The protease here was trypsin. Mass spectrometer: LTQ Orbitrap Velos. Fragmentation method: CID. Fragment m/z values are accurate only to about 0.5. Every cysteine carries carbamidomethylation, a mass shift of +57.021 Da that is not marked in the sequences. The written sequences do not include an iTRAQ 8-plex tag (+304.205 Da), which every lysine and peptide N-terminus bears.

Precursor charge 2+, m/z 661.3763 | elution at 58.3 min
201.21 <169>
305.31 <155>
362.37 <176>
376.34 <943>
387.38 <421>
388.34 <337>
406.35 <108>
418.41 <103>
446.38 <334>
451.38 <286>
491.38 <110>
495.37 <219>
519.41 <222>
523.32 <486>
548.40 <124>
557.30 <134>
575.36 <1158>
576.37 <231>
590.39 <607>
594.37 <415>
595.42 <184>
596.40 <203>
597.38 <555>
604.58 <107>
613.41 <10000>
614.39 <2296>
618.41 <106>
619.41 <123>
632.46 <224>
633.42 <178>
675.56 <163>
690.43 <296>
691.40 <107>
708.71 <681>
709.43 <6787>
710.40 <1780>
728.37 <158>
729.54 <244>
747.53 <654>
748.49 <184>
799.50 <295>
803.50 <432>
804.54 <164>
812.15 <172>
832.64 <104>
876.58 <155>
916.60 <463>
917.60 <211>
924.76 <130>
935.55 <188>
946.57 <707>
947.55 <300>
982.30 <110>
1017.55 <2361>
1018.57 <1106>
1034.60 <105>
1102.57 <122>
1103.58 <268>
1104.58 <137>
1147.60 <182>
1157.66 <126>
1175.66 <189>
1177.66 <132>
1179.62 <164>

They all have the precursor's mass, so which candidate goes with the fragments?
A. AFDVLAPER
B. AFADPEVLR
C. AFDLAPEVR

B; AFADPEVLR. Looking at matched b and y ions, we get 6 for A, 12 for B and 5 for C.

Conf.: almost certain
Matched peaks: 376.34 -> b1, 387.38 -> y3, 495.37 -> a2, 523.32 -> b2, 594.37 -> b3, 596.40 -> y5-NH3, 613.41 -> y5, 614.39 -> y5 M+1, 709.43 -> b4, 799.50 -> y7, 946.57 -> y8, 947.55 -> y8 M+1, 1017.55 -> b7-NH3, 1018.57 -> b7-NH3 M+1